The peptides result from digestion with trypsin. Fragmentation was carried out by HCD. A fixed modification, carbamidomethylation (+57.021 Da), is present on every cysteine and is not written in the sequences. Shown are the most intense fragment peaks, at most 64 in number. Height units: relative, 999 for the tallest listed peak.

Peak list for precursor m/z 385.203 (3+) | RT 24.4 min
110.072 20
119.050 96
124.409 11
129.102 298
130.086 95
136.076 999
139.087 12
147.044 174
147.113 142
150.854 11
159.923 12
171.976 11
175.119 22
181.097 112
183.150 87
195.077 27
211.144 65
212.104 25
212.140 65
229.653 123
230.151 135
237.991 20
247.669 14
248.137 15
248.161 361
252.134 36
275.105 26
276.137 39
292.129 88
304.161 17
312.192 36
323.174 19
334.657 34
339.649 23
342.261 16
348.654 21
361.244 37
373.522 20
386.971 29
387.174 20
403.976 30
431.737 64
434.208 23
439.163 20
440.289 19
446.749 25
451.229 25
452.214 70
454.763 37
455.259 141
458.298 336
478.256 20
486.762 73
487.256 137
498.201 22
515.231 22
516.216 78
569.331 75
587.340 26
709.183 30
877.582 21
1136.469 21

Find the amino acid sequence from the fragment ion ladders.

The precursor at m/z 385.203 with charge 3+ has a neutral mass of 1152.587 Da.

y-ion series, C-terminus onward, starting at 19.018 (water plus a proton):
y1 147.113: +128.095 = K
y2 248.161: +101.048 = T
y3 361.244: +113.083 = L/I
y4 458.298: +97.054 = P
y5 587.340: +129.042 = E
Difference between MH+ and the last y ion: 566.25 = a gap, left open

Beginning at a proton (1.007), read the b ions from the N-terminus:
b2 292.129: +291.122 = a gap that may be Q + Y (this step gives no order)
b3 439.163: +147.034 = M(+15.99)

Joining the ladders at b 439.163 and y 587.340: 128.10 = K

From these steps alone: {291.122}M(ox)KEPLTK. Each L may be isoleucine.

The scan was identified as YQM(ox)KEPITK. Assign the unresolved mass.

- YQ: calculated 291.122, observed 291.122
The peptide's calculated mass is 1152.585 Da.

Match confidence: firm
Matched peaks: 136.076 = immonium Y; 248.161 = y2; 458.298 = y4; 129.102 = y1-H2O; 147.113 = y1; 487.256 = y8-NH3²⁺; 230.151 = y2-H2O; 229.653 = y4²⁺; 130.086 = y1-NH3; 292.129 = b2; 183.150 = int(PI-CO); 569.331 = y5-H2O; 486.762 = y8-H2O²⁺; 211.144 = int(PI); 431.737 = y7²⁺; 276.137 = int(M(ox)K); 361.244 = y3; 312.192 = int(PIT); 587.340 = y5; 275.105 = b2-NH3; 339.649 = b5-H2O²⁺; 348.654 = b5²⁺; 439.163 = b3; 440.289 = y4-H2O